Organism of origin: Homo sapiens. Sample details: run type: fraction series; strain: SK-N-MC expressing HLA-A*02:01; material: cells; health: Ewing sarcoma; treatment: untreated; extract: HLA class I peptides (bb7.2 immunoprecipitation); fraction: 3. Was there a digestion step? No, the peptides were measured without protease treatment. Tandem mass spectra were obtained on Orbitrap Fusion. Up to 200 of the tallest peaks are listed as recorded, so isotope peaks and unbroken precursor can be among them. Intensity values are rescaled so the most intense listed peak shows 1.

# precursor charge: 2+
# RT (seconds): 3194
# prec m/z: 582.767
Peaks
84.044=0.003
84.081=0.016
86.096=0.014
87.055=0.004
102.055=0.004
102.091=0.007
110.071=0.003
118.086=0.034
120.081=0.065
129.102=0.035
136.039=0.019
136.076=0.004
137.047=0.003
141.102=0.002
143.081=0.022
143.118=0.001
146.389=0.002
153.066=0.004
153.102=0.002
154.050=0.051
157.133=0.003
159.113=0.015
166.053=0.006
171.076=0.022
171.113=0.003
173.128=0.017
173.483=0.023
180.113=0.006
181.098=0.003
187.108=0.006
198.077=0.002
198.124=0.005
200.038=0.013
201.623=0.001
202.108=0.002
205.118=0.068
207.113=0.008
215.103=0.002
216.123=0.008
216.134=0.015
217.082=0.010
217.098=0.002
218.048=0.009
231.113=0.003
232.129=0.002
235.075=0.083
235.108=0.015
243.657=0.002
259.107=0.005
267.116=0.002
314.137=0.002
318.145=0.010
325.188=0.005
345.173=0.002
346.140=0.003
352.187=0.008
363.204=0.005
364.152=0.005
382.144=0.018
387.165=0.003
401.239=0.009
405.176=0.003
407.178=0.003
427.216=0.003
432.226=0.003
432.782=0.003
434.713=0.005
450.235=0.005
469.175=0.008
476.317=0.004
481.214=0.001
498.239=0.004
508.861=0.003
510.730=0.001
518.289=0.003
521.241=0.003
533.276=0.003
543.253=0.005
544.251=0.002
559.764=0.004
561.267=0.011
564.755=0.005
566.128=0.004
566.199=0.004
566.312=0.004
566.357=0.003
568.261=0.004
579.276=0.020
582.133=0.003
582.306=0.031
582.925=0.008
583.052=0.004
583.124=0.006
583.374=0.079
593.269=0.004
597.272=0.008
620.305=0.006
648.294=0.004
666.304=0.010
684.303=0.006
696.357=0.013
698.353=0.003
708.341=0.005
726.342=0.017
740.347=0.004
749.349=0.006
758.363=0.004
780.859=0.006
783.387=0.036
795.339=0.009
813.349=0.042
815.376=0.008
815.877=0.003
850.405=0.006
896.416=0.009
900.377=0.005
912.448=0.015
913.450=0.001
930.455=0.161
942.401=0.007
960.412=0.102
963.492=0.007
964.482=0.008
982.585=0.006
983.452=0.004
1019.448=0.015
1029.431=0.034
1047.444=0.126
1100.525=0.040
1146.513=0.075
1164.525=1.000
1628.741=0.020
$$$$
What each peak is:
118.09	y1
205.12	y2
352.19	y3
568.26	y5
696.36	y6
783.39	y7
930.46	y8
235.08	b2
382.14	b3
469.18	b4
597.27	b5
684.30	b6
813.35	b7
407.18	b7²⁺
960.41	b8
1047.44	b9
187.11	y2-H2O
912.45	y8-H2O
171.08	b2-CH4SO
318.15	b3-CH4SO
405.18	b4-CH4SO
620.31	b6-CH4SO
749.35	b7-CH4SO
795.34	b7-H2O
896.42	b8-CH4SO
942.40	b8-H2O
983.45	b9-CH4SO
1029.43	b9-H2O
1019.45	a9
1164.53	parent
346.14	int. SEF-H2O
363.20	int. FSK
364.15	int. SEF
450.24	int. FSKS
84.04	immonium E-H2O
84.08	immonium K-NH3
102.06	immonium E
120.08	immonium F
913.45	y8-H2O M+1
Match: SM(+15.99)FSKSEFSV
Confidence in the match: 0.99
Modified residues: oxidation on M2
Formula: C51H77N11O18S
Explained intensity: 70%
Backbone bonds with an ion: 8 of 9
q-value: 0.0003
From protein: Sorting nexin-2 (SNX2, O60749)
Protein positions: 171-180
Stretches of unproven order: S1-M2